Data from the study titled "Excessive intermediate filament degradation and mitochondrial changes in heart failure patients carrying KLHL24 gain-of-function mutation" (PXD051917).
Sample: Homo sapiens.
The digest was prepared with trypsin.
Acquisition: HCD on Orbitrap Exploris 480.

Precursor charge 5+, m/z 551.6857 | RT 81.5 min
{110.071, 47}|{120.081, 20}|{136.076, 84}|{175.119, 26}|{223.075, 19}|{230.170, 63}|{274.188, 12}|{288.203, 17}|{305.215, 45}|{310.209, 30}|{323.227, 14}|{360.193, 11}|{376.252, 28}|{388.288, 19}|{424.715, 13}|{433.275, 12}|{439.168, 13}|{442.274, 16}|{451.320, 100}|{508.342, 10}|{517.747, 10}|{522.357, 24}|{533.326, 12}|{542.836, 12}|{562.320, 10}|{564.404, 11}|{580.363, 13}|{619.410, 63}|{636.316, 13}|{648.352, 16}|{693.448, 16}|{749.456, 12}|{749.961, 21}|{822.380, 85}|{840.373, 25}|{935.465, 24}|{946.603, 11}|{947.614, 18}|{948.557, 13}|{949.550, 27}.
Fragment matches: 451.320 is y1, 580.363 is y2, 693.448 is y3, 442.274 is b1, 360.193 is b3++, 424.715 is b4++, 517.747 is b6++, 110.071 is immonium H, 136.076 is immonium Y, 305.215 is tag ion
Interpretation: [TMTpro]-HYNEEGSQVYNDAHILEK[TMTpro] (confidence 90%)
Modified residues: a TMTpro tag on the N-terminus and a TMTpro tag on K18 | Mass error: +0.5 ppm | Backbone bonds with an ion: 7 of 17 | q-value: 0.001 | From protein: Protein polybromo-1 (PBRM1, Q86U86) | Location: 599-616 | Protein's organism: Homo sapiens